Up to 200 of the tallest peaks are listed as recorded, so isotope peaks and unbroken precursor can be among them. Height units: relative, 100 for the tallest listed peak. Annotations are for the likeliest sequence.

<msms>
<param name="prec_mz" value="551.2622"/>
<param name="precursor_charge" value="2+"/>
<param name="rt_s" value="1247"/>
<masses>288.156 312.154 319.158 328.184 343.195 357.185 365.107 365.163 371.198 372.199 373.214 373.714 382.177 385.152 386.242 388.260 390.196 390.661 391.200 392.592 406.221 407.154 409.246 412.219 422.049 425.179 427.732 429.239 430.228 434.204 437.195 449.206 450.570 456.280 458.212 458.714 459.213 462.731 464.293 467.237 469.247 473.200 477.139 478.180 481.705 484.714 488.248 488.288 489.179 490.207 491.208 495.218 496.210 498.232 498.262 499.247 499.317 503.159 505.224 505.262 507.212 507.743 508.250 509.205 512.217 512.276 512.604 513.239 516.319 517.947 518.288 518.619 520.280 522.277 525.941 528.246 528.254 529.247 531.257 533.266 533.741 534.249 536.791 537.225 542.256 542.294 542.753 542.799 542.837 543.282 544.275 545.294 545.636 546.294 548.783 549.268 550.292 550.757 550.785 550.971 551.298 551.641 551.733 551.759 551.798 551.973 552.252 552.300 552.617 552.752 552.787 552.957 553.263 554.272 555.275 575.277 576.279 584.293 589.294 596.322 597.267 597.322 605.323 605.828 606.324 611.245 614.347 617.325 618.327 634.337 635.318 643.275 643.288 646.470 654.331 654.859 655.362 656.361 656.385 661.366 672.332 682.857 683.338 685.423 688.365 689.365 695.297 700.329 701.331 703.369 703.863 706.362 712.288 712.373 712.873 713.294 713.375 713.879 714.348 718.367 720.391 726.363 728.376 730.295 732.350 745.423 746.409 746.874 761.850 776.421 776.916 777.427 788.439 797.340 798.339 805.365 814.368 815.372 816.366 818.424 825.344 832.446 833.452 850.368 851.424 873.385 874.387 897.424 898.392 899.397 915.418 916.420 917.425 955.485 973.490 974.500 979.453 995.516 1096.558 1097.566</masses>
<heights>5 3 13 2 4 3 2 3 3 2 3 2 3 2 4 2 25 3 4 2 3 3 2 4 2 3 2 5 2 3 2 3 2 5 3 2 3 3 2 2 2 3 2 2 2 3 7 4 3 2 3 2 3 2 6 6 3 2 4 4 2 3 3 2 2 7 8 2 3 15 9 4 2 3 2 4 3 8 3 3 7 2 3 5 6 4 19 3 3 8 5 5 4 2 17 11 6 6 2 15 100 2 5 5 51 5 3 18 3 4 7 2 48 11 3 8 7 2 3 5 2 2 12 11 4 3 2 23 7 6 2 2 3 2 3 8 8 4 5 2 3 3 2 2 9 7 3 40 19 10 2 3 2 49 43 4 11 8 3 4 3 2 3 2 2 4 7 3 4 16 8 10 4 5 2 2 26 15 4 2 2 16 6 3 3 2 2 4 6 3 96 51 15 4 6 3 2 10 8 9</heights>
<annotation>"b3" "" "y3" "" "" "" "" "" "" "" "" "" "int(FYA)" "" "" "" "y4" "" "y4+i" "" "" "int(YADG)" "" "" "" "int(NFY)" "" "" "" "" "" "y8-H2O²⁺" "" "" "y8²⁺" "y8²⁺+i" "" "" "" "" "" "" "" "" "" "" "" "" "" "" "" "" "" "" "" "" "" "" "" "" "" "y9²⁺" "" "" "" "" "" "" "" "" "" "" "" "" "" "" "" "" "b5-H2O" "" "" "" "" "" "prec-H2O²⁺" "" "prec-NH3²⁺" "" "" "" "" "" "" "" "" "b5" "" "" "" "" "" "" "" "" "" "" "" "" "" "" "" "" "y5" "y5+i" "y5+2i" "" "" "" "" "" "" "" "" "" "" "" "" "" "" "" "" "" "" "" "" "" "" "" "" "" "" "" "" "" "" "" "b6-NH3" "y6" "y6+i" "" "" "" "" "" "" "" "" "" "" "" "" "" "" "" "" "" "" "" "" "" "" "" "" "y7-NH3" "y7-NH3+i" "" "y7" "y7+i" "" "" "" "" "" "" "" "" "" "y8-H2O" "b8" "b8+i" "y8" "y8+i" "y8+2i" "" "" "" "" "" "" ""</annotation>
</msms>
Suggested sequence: SVTNFYADGK (confident, 99%)
Chemical formula: C49H72N12O17 | Error: -3.6 ppm | Explained intensity: 31% | Backbone bonds with an ion: 8 of 9 | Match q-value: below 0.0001 | Neutral mass: 1100.510 Da

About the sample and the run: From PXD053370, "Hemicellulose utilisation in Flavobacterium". Taxonomy: Flavobacterium sp. F52. Whole-cell proteomics of Flavobacterium strains grown on xyloglucan versus glucose as sole carbon source to identify the machinery for xyloglucan utilisation. Triplicate cultures were compared by label-free quantification, revealing an induced polysaccharide utilisation locus (XyGUL). Conditions of this sample: material: whole cells; medium: minimal A medium with glucose. Digestion enzyme: trypsin. Acquisition instrument: Orbitrap Fusion.